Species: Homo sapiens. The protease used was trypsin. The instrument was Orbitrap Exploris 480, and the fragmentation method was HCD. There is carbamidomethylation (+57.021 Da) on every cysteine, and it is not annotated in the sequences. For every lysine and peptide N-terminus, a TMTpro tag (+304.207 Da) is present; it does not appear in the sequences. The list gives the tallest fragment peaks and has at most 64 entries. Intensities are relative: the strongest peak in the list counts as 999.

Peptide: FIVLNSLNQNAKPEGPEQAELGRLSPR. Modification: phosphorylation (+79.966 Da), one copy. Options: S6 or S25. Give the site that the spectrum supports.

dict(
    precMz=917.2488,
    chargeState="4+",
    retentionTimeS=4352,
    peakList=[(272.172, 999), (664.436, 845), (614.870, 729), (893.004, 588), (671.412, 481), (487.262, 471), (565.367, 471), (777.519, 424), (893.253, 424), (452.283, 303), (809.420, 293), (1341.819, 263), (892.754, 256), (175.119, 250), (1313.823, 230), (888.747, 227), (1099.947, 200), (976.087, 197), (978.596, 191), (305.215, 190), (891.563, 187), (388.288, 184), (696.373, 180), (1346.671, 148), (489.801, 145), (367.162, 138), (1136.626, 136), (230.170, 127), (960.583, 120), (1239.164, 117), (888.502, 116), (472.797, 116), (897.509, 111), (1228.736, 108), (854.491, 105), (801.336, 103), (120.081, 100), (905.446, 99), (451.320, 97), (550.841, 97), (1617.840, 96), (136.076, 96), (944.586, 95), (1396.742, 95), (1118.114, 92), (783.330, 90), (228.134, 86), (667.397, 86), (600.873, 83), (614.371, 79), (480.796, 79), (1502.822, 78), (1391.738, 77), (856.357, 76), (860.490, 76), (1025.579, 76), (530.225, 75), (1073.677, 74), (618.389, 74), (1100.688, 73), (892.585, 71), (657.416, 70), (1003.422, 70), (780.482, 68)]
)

Placement on S25 fits b12^2 at 976.087 and b6 at 978.596; placement on S6 does not. Assigned site S25: FIVLNSLNQNAKPEGPEQAELGRLS(ph)PR.

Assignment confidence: very high, 99%
Fragment annotation: 175.119 (y1), 272.172 (y2), 452.283 (b1), 565.367 (b2), 664.436 (b3), 777.519 (b4), 891.563 (b5), 978.596 (b6), 976.087 (b12^2), 667.397 (y6-H3PO4), 780.482 (y7-H3PO4), 1391.738 (y13-H3PO4), 696.373 (y13-H3PO4^2), 1617.840 (y15-H3PO4), 809.420 (y15-H3PO4^2), 1025.579 (y16-H3PO4^2), 1118.114 (y18-H3PO4^2), 1239.164 (y20-H3PO4^2), 960.583 (b6-H2O), 1073.677 (b7-H2O), 892.754 (parent-H3PO4^4), 228.134 (internal-LN), 618.389 (internal-NAK), 120.081 (F immonium), 305.215 (tag ion), 893.004 (parent-H3PO4^4 iso1), 893.253 (parent-H3PO4^4 iso2)